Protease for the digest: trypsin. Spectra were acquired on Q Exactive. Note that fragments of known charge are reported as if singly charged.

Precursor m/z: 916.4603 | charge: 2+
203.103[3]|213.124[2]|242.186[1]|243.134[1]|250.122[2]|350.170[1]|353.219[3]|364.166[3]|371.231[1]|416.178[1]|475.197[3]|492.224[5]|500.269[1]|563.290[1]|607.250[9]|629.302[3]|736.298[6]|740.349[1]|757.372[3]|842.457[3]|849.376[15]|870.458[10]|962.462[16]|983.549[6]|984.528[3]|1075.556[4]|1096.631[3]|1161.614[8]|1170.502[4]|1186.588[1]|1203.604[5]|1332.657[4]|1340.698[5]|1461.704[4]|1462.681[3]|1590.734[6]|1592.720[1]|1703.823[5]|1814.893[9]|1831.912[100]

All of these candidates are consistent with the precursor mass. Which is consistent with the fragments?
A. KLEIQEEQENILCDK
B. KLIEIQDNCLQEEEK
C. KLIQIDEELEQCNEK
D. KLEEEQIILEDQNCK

The answer is D, KLEEEQIILEDQNCK. Compare the matched b and y ions: 7 for A, 3 for B, 3 for C and 21 for D.

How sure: confident, 99%
Matched peaks:
b2	242.19
internal LE	243.13
y2	250.12
b3-H2O	353.22
y3	364.17
b3	371.23
y4-NH3	475.20
y4	492.22
b4	500.27
y5	607.25
y6	736.30
b6-NH3	740.35
b6	757.37
y7	849.38
b7	870.46
y8	962.46
b8	983.55
y9	1075.56
b9	1096.63
y10-NH3	1186.59
y10	1203.60
y11	1332.66
b11	1340.70
y12	1461.70
y13	1590.73
y14	1703.82
parent	1831.91